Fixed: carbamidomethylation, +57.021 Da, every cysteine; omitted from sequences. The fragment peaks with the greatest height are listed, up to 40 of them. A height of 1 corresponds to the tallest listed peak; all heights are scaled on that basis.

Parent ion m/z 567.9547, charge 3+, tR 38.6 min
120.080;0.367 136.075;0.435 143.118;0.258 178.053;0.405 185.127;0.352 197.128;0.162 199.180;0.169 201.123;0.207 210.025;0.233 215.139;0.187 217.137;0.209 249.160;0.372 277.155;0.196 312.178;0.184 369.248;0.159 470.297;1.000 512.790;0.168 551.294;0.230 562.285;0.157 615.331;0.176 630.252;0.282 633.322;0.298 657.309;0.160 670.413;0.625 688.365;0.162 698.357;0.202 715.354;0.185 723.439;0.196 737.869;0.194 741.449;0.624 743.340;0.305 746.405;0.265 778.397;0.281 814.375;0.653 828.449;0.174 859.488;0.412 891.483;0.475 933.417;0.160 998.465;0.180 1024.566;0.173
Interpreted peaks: 185.127 (y1 +R(+10.01)), 369.248 (y3 +AL), 470.297 (y4 +T), 670.413 (y6 +TV), 741.449 (y7 +A), 630.252 (b5), 743.340 (b6 +I), 814.375 (b7 +A), 723.439 (y7-H2O), 562.285 (precursor-NH3(3+)), 201.123 (int. TV), 120.080 (F immonium)
ID: FSHEEIAM(+15.99)ATVTALR(+10.01)
Match probability: 99%
PTMs: oxidation on M8 and a heavy SILAC label on R15
Chemical formula: C67[13C]6H118N16[15N]4O24S
Calculated mass: 1700.8431 Da
Share of listed intensity explained: 42%
Bond coverage: 8 of 14
Protein: Fructose-bisphosphate aldolase A (ALDOA, P04075)
Protein positions: 244-258
Species: Homo sapiens
Neutral mass: 1700.842 Da

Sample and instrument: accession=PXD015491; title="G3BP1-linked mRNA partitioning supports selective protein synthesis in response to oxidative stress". Sample origin: Homo sapiens. The study asks how the stress granule nucleator G3BP1 partitions mRNAs and proteins under arsenite-induced oxidative stress in prostate cancer PC-3 cells. For proteomics, APEX proximity labelling compared heavy SILAC cells expressing APEX-G3BP1 with light SILAC cells expressing empty APEX vector, with or without arsenite. Biotinylated proteins were pulled down with streptavidin and the light and heavy samples were mixed per run. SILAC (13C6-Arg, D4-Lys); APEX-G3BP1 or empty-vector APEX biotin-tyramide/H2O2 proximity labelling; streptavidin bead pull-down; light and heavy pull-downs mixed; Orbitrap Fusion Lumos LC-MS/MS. Recorded for this sample: strain: PC-3; material: cells; extract: streptavidin pull-down of APEX-biotinylated proteins; silac mix: light empty-vector APEX control and heavy APEX-G3BP1. Proteolysis: trypsin. Spectra were acquired by HCD fragmentation; the instrument was Orbitrap Fusion Lumos.